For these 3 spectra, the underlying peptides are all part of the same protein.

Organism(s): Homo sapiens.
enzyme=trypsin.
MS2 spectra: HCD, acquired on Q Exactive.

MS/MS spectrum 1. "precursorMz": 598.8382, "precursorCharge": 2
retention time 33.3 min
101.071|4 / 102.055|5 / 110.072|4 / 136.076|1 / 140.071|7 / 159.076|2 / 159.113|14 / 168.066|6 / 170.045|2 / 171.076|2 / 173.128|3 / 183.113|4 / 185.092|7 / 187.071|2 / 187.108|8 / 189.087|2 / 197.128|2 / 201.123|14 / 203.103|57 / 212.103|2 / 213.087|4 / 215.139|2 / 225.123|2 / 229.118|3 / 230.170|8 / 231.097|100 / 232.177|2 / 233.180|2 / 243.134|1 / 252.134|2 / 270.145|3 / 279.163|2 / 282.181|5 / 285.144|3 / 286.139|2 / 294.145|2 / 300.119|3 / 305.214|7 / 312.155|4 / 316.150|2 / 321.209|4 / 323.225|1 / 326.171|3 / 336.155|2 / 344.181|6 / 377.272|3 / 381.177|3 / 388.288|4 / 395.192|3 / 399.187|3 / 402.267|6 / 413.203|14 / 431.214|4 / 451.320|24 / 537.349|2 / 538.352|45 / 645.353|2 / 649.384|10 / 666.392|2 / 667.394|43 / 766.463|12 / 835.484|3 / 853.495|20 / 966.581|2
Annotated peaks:
451.32  y1 +K[TMTpro]
538.35  y2 +S
667.39  y3 +E
766.46  y4 +V
853.50  y5 +S
966.58  y6 +I
231.10  b2 +TE
344.18  b3 +I
431.21  b4 +S
649.38  y3-H2O
835.48  y5-H2O
213.09  b2-H2O
326.17  b3-H2O
413.20  b4-H2O
203.10  a2
159.11  int(SV-CO)
173.13  int(IS-CO)
183.11  int(IS-H2O)
187.11  int(SV)
201.12  int(IS)
215.14  int(EI-CO)
225.12  int(EI-H2O)
229.12  int(VE)
243.13  int(EI)
316.15  int(SVE)
102.06  immonium E
305.21  intact tag
Leading candidate: TEISVESK[TMTpro] [0.99]

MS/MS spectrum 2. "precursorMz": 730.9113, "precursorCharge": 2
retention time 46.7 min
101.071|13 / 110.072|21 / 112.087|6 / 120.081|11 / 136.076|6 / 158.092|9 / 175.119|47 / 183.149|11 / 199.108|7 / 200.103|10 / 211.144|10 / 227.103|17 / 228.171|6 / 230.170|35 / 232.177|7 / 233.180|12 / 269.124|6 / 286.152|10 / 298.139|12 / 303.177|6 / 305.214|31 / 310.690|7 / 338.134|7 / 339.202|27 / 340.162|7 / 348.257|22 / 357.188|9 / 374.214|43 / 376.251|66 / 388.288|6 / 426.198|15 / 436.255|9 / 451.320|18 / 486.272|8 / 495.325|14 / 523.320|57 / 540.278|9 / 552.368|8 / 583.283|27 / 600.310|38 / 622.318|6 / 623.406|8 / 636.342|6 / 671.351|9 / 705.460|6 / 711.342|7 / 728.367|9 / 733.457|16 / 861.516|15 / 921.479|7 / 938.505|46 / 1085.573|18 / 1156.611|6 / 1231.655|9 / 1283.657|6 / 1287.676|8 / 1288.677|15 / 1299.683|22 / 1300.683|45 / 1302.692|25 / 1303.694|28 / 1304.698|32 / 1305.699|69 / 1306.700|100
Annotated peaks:
175.12  y1 +R
303.18  y2 +Q
374.21  y3 +A
600.31  y5 +PE
728.37  y6 +Q
938.51  y8 +PL
1085.57  y9 +F
376.25  b1 +[TMTpro]-A
523.32  b2 +F
733.46  b4 +PL
861.52  b5 +Q
158.09  y1-NH3
286.15  y2-NH3
357.19  y3-NH3
583.28  y5-NH3
711.34  y6-NH3
921.48  y8-NH3
348.26  a1
495.33  a2
705.46  a4
298.14  int(PEA)
339.20  int(PLQ)
426.20  int(QPEA)
436.26  int(PLQP)
486.27  int(FPLQ)
101.07  immonium Q
112.09  immonium R-NH3
120.08  immonium F
305.21  intact tag
Leading candidate: [TMTpro]-AFPLQPEAQR [0.99]

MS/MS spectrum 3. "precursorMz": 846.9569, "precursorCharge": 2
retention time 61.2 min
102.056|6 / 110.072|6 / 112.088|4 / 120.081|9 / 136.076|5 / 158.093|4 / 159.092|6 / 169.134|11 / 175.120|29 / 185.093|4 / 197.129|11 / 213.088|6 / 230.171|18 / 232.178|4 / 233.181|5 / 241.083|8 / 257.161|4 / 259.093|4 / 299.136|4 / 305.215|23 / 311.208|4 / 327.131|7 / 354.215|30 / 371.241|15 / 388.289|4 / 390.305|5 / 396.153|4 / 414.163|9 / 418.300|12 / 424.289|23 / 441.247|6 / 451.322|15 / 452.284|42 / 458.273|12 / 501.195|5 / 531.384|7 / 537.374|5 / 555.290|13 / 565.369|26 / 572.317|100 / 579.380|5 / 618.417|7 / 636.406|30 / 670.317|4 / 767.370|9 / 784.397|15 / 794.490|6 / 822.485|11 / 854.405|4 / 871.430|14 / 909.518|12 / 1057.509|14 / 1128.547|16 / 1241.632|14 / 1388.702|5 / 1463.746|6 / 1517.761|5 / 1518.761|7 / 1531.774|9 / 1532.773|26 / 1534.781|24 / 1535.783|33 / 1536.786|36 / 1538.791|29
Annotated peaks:
175.12  y1 +R
371.24  y3 +PV
458.27  y4 +S
572.32  y5 +N
784.40  y7 +PD
871.43  y8 +S
1057.51  y9 +W
1128.55  y10 +A
1241.63  y11 +L
452.28  b1 +[TMTpro]-F
565.37  b2 +L
636.41  b3 +A
822.49  b4 +W
909.52  b5 +S
158.09  y1-NH3
257.16  y2-NH3
354.22  y3-NH3
441.25  y4-NH3
555.29  y5-NH3
670.32  y6-NH3
767.37  y7-NH3
854.41  y8-NH3
424.29  a1
537.37  a2
794.49  a4
169.13  int(PV-CO)
185.09  int(SP)
197.13  int(PV)
213.09  int(PD)
299.14  int(NSP)
327.13  int(PDN)
414.16  int(SPDN)
112.09  immonium R-NH3
120.08  immonium F
159.09  immonium W
305.22  intact tag
Leading candidate: [TMTpro]-FLAWSPDNSPVR [0.99]

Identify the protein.
Twinfilin-2 (TWF2, Q6IBS0).

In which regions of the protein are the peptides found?
FLAWSPDNSPVR (85-96), TEISVESK (164-171), AFPLQPEAQR (179-188).

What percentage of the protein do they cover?
The protein has 349 residues and they cover 30 of them (9%).